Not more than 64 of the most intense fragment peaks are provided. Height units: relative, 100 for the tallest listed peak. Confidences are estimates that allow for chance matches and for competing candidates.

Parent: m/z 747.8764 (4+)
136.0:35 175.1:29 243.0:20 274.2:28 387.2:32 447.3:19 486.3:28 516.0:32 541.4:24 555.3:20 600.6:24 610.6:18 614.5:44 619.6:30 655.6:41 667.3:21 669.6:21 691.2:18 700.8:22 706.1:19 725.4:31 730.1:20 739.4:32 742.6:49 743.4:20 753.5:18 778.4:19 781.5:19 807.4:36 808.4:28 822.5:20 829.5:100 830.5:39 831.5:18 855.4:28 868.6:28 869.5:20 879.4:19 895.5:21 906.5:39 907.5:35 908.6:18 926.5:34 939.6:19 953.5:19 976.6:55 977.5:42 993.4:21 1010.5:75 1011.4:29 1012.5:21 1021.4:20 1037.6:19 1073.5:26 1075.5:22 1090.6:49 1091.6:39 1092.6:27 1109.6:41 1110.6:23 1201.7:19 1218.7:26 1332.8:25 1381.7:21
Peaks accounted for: y1 (175.1); y2 (274.2); y3 (387.2); y4 (486.3); y5 (614.5); y6 (742.6); y7 (829.5); y8 (976.6); y9 (1090.6); y10 (1218.7); y11 (1332.8); y19++ (1075.5); b7 (753.5); b9 (953.5); b10 (1010.5); b11 (1109.6); b11++ (555.3); b13++ (655.6); b14++ (691.2); y9-NH3 (1073.5); y10-NH3 (1201.7); b10-NH3 (993.4); y6-NH3 or a7 (725.4); Y immonium (136.0); y6 13C (743.4); y7 13C (830.5); y8 13C (977.5); b10 13C (1011.4); y9 13C (1091.6); b11 13C (1110.6)
Candidate: DDINSAHSLGVEAAYINQNFSQQVLVR
Probability correct: 99%
Close rivals: none found
Modifications: none; Calculated mass: 2987.4737 Da; Mass error: +0.9 ppm; Cleavages seen: 18 of 26; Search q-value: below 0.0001; Residues the ladder does not order: D1-H7, E12-A13, Y15-I16

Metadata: Sample source (organism): Arabidopsis thaliana. Recorded for this sample: treatment: CLE45 peptide; material: roots; dose: 20 nM; time: 3 h treatment; extract: anti-GFP immunoprecipitate, gel lane 15-250 kDa. Digestion: trypsin. The instrument used was Orbitrap Fusion. Fragment m/z values are accurate only to about 0.5.